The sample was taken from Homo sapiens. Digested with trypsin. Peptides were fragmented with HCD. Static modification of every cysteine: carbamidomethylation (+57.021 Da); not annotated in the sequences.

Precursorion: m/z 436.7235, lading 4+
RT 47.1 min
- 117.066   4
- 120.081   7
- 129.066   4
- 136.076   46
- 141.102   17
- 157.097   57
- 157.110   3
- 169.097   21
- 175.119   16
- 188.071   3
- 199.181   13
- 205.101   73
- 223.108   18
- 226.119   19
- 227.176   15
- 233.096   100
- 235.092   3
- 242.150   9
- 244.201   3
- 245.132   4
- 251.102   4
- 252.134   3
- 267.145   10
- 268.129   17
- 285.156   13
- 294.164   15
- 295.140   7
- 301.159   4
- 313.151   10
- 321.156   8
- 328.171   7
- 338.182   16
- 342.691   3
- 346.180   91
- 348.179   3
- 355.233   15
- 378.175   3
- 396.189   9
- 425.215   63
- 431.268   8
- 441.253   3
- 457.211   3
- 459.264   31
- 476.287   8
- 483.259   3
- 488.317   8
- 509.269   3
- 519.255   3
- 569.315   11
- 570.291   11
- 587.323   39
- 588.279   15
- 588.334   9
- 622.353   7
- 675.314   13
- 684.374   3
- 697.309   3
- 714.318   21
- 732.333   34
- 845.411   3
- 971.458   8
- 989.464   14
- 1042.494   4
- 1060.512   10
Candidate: TMLLQPAGSLGSYSYR
How sure: very high, 99%
Not ruled out: none
Mods: none
Precursor error: -0.7 ppm
Backbone bonds with an ion: 13 of 15
Protein match: Prostaglandin-H2 D-isomerase (PTGDS, P41222)
Location: 93-108
Organism: Homo sapiens
Order not shown by the fragments: T1-M2, G8-S9
Peak identities:
129.066  internal-AG
136.076  immonium Y
141.102  internal-PA-CO
157.110  y1-H2O
169.097  internal-PA
175.119  y1
199.181  internal-LL-CO
205.101  a2
223.108  internal-SY-CO
226.119  internal-QP
227.176  internal-LL
233.096  b2
242.150  internal-LQ
245.132  internal-ML
251.102  internal-SY
313.151  internal-PAGS
321.156  y2-NH3
328.171  b3-H2O
338.182  y2
346.180  b3
355.233  internal-LLQ
425.215  y3
431.268  a4
441.253  b4-H2O
459.264  b4
483.259  internal-PAGSLG
569.315  b5-H2O
570.291  b5-NH3
587.323  b5
588.279  y4
675.314  y5
684.374  b6
714.318  y6-H2O
732.333  y6
845.411  y7
971.458  y9-H2O
989.464  y9
1042.494  y10-H2O
1060.512  y10